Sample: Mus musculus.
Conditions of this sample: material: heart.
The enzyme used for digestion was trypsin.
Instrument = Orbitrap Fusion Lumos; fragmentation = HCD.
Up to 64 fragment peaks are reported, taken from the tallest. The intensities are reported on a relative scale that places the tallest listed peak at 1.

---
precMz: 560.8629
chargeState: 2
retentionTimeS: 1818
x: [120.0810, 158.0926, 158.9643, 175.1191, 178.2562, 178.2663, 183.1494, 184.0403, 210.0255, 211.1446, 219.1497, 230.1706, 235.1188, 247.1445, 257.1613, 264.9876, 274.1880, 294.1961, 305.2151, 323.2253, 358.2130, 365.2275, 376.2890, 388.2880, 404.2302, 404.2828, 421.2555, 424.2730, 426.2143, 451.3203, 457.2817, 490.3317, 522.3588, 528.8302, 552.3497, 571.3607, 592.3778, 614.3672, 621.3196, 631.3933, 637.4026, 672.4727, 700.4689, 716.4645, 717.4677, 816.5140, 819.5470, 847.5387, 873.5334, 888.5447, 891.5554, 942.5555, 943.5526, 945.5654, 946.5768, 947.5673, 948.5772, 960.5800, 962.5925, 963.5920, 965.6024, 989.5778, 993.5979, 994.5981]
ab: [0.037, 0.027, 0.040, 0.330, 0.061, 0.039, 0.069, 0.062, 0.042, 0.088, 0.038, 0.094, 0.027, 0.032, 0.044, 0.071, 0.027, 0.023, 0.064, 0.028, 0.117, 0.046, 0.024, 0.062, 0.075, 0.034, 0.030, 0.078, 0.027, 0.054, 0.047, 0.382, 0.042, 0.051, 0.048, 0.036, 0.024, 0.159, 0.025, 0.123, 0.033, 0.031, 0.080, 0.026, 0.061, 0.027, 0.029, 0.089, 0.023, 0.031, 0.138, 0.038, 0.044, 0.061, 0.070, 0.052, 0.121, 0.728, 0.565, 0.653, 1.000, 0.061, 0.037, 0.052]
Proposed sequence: GK[TMTpro]PLFVR
Reliability: good, 90%
Modifications: a TMTpro tag on K2 | Formula: C47[13C]7H90N12[15N]2O11 | Explained intensity: 27% | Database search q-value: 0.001 | Protein: Cytochrome b-c1 complex subunit Rieske, mitochondrial (Uqcrfs1, Q9CR68) | Observed mass: 1119.711 Da
Fragment ions: {"y1": 175.12, "y2": 274.19, "y3": 421.26, "y5": 631.39, "b2": 490.33, "b4": 700.47, "b5": 847.54, "b5^2": 424.27, "y1-17": 158.09, "y2-17": 257.16, "y3-17": 404.23, "y5-17": 614.37, "a4": 672.47, "a5": 819.55, "prec-17^2": 552.35, "internal-PLF": 358.21, "internal-PLFV": 457.28, "Imm-F": 120.08, "cleaved tag": 305.22}